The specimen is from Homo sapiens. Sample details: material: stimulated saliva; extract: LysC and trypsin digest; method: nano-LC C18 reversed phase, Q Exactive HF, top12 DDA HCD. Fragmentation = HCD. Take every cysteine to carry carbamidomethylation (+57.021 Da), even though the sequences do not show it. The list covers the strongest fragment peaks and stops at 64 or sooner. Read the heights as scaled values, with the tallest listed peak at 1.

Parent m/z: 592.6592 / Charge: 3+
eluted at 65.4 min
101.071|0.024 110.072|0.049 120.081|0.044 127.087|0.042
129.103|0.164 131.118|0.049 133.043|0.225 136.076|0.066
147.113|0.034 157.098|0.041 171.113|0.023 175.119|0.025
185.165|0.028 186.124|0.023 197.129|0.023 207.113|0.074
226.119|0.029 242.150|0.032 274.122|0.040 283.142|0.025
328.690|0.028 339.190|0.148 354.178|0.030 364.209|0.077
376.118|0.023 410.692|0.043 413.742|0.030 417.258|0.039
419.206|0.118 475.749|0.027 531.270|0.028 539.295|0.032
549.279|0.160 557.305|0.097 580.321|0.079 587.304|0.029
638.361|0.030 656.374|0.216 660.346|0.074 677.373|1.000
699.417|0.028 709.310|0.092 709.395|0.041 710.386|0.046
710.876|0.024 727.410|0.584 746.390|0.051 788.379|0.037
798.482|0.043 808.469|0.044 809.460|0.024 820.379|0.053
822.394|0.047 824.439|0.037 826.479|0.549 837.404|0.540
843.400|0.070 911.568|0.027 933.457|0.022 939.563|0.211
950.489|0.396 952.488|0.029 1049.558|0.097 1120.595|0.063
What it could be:
  KGVAGGSVAVLCPYNRK [very high]
PTMs: only the fixed ones; Molecular formula: C77H130N24O22S; Explained intensity: 85%; Protein: Polymeric immunoglobulin receptor (PIGR, P01833); Species: Homo sapiens; Observed mass: 1774.956 Da; Order not fixed by the main ion series: G5-S7, N15-R16
Ions assigned:
m/z 147.113: y1
m/z 417.258: y3
m/z 580.321: y4
m/z 677.373: y5
m/z 339.190: y5++
m/z 837.404: y6
m/z 419.206: y6++
m/z 950.489: y7
m/z 475.749: y7++
m/z 1049.558: y8
m/z 1120.595: y9
m/z 710.876: y13++
m/z 746.390: y14++
m/z 824.439: y16++
m/z 186.124: b2
m/z 557.305: b7
m/z 656.374: b8
m/z 328.690: b8++
m/z 727.410: b9
m/z 364.209: b9++
m/z 826.479: b10
m/z 413.742: b10++
m/z 939.563: b11
m/z 129.103: y1-H2O
m/z 660.346: y5-NH3
m/z 820.379: y6-NH3
m/z 410.692: y6-NH3++
m/z 933.457: y7-NH3
m/z 539.295: b7-H2O
m/z 638.361: b8-H2O
m/z 709.395: b9-H2O
m/z 710.386: b9-NH3
m/z 808.469: b10-H2O
m/z 809.460: b10-NH3
m/z 699.417: a9
m/z 798.482: a10
m/z 911.568: a11
m/z 157.098: internal GV
m/z 171.113: internal VA
m/z 274.122: internal LC
m/z 531.270: internal PYNR
m/z 133.043: imm. C(cam)
m/z 136.076: imm. Y